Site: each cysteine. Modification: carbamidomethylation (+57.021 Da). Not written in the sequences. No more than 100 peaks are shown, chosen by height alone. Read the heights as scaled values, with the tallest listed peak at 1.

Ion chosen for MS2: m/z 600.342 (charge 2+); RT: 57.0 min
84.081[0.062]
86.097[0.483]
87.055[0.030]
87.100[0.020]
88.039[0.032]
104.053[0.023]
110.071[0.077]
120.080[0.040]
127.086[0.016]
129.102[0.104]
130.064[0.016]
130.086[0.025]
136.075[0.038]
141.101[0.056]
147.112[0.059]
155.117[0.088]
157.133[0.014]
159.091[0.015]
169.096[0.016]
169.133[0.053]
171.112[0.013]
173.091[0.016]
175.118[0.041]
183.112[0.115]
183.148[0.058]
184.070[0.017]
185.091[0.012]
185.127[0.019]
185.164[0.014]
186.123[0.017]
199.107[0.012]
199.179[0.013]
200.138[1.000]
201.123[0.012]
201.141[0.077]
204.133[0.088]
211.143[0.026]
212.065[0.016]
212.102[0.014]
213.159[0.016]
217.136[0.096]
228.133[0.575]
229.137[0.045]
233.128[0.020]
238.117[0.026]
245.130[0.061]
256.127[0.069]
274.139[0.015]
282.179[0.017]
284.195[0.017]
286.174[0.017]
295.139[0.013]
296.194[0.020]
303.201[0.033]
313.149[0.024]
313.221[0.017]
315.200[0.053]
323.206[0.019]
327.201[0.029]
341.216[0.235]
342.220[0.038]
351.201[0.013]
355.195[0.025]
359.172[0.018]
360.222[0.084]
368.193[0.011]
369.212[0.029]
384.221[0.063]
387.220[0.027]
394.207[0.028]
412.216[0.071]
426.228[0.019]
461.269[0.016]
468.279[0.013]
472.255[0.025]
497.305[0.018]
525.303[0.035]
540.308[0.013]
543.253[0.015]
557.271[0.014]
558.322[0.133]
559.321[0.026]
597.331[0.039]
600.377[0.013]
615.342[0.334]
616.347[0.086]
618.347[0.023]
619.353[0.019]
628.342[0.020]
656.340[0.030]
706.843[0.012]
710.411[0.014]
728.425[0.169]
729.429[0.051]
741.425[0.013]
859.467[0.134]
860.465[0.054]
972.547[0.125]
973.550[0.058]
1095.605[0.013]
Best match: NIIMIGPTGVGK
ID confidence: confident
Modified residues: none
Calculated mass: 1198.6744 Da
Intensity explained: 77%
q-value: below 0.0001
Protein: ATP-dependent protease ATPase subunit HslU (hslU, A0A0K2G716)
Location: 64-75
Species: Nitrospira moscoviensis
Precursor neutral mass: 1198.669 Da
Order not shown by the fragments: N1-I2
Ions assigned: [(84.081, "Imm-K-NH3"), (86.097, "Imm-L/I"), (87.055, "a1"), (87.100, "Imm-L/I isotope"), (104.053, "Imm-M"), (129.102, "y1-H2O"), (130.086, "y1-NH3"), (147.112, "y1"), (171.112, "internal IG"), (186.123, "y2-H2O"), (199.107, "internal PT"), (200.138, "a2"), (201.141, "a2 isotope"), (204.133, "y2"), (217.136, "internal IM-CO"), (228.133, "b2"), (229.137, "b2 isotope"), (238.117, "internal GPT-H2O"), (245.130, "internal IM"), (256.127, "internal GPT"), (286.174, "y3-NH3"), (303.201, "y3"), (313.149, "internal GPTG"), (313.221, "a3"), (323.206, "b3-H2O"), (341.216, "b3"), (342.220, "b3 isotope"), (355.195, "internal PTGV"), (360.222, "y4"), (369.212, "internal IGPT"), (412.216, "internal PTGVG"), (461.269, "y5"), (472.255, "b4"), (540.308, "y6-H2O"), (558.322, "y6"), (559.321, "y6 isotope"), (597.331, "y7-H2O"), (615.342, "y7"), (616.347, "y7 isotope"), (710.411, "y8-H2O"), (728.425, "y8"), (729.429, "y8 isotope"), (859.467, "y9"), (860.465, "y9 isotope"), (972.547, "y10"), (973.550, "y10 isotope")]

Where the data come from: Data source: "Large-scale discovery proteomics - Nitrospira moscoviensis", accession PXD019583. Species: Nitrospira moscoviensis. Conditions of this sample: run type: fraction series; strain: M-1; genome: NZ_CP011801.1; material: cells; medium: NOB mineral salts medium with nitrite; setting: membrane bioreactor, steady state; extract: soluble protein fraction, high pH reversed-phase fractionated; fraction: high pH fraction 6. For digestion, trypsin was used. Instrument = Q Exactive.